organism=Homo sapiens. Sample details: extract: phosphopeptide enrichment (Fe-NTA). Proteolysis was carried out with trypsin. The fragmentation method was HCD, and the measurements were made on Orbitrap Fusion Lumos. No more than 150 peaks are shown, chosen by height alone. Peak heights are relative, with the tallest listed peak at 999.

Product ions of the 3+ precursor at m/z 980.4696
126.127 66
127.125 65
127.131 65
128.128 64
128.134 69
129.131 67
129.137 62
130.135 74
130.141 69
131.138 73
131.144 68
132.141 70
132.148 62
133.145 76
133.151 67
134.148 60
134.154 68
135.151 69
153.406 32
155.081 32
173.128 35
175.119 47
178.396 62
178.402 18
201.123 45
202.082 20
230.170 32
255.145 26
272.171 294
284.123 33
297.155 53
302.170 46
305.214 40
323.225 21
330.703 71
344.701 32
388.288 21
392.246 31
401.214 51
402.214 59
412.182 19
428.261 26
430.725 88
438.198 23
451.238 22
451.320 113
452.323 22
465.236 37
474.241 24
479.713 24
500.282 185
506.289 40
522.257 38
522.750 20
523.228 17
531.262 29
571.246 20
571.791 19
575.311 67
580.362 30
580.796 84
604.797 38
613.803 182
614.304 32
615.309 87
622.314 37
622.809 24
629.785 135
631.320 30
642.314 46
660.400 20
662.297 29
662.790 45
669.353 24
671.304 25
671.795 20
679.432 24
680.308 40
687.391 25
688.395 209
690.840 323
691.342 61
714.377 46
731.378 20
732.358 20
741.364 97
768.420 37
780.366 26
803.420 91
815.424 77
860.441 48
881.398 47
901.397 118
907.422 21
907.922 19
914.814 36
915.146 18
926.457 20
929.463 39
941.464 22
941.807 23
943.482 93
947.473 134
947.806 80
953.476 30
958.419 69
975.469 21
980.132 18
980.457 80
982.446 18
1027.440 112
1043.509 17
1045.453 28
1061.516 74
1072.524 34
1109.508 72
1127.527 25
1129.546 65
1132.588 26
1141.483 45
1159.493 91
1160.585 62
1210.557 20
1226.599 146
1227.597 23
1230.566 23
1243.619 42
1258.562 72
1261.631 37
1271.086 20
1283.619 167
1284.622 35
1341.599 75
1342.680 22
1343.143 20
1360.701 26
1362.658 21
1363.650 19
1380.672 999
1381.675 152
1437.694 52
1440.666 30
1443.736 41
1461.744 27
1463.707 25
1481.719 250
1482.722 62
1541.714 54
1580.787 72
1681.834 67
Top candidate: [+304.2071]-SNS[+79.9663]IDGSNVTVTPGPGEQTVDVEPR
How sure: 0.98
Also possible: none found
PTMs: a TMTpro tag on the N-terminus and phosphorylation on S3; Formula: C113[13C]7H197N32[15N]2O49P; Calculated mass: 2938.3882 Da; Mass error: -0.4 ppm; Intensity explained: 74%; Bond coverage: 22 of 24; Source protein: Transcriptional-regulating factor 1 (TRERF1, Q96PN7); Location: 756-780; Neutral mass: 2938.387 Da; Order not shown by the fragments: S3-D5
Ions assigned:
126.127	reporter ion
127.125	reporter ion
127.131	reporter ion
128.128	reporter ion
128.134	reporter ion
129.131	reporter ion
129.137	reporter ion
130.135	reporter ion
130.141	reporter ion
131.138	reporter ion
131.144	reporter ion
132.141	reporter ion
132.148	reporter ion
133.145	reporter ion
133.151	reporter ion
134.148	reporter ion
134.154	reporter ion
135.151	reporter ion
155.081	int PG
173.128	int VT-CO
175.119	y1
201.123	int VT
202.082	int SN
255.145	y2-NH3
272.171	y2
284.123	int PGE
302.170	int TVT
305.214	intact tag
392.246	b1
401.214	y3
412.182	int PGEQ
438.198	int PGPGE
500.282	y4
506.289	b2
575.311	b3-H3PO4
604.797	y11-H2O++
613.803	y11++
614.304	y11++ isotope
615.309	y5
642.314	y12++
688.395	b4-H3PO4
690.840	y13++
691.342	y13++ isotope
714.377	y6
732.358	y14-H2O++
741.364	y14++
803.420	b5-H3PO4
815.424	y7
860.441	b6-H3PO4
901.397	b5
926.457	y8-NH3
943.482	y8
947.473	b7-H3PO4
958.419	b6
1027.440	b7-H2O
1045.453	b7
1061.516	b8-H3PO4
1072.524	y9
1129.546	y10
1141.483	b8-H2O
1159.493	b8
1160.585	b9-H3PO4
1226.599	y11
1227.597	y11 isotope
1230.566	a9
1258.562	b9
1261.631	b10-H3PO4
1283.619	y12
1284.622	y12 isotope
1341.599	b10-H2O
1360.701	b11-H3PO4
1362.658	y13-H2O
1363.650	y13-H2O isotope
1380.672	y13
1381.675	y13 isotope
1440.666	b11-H2O
1461.744	b12-H3PO4
1463.707	y14-H2O
1481.719	y14
1482.722	y14 isotope
1541.714	b12-H2O
1580.787	y15
1681.834	y16